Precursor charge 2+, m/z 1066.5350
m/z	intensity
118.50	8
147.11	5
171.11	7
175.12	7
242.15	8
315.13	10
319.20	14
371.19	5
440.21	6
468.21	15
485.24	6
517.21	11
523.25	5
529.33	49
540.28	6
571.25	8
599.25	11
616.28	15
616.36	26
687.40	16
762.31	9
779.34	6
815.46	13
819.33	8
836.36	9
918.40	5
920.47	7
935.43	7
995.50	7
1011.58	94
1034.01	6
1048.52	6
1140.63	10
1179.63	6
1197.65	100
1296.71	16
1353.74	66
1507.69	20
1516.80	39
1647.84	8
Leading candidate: VAAENMYGVGEPVQASPITAK (99%)
Modified residues: none | Formula: C93H150N24O31S | Monoisotopic mass: 2131.0620 Da | Error: -3.1 ppm | Explained intensity: 86% | Protein: Titin (TTN, Q8WZ42) | Species: Homo sapiens
Fragment matches:
y12 1197.65
y10 1011.58
y14 1353.74
y5 529.33
y15 1516.80
y6 616.36
y7 687.40
y13 1296.71
b6 616.28
b5-NH3 468.21
y3 319.20
y8 815.46
b6-NH3 599.25
y11 1140.63
internal AEN 315.13
b8 836.36
b7-NH3 762.31
b8-NH3 819.33
y16 1647.84
b3 242.15
b9 935.43
b2 171.11
b5 485.24
b7 779.34
y12-H2O 1179.63
y1 147.11
b9-NH3 918.40
b4 371.19

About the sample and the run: The origin of the sample is Homo sapiens. Sample details: material: right atrium biopsy; clinical group: mitral valve regurgitation; fraction: 10. Enzyme used for proteolysis: trypsin. Fragmentation: HCD; instrument: Q Exactive.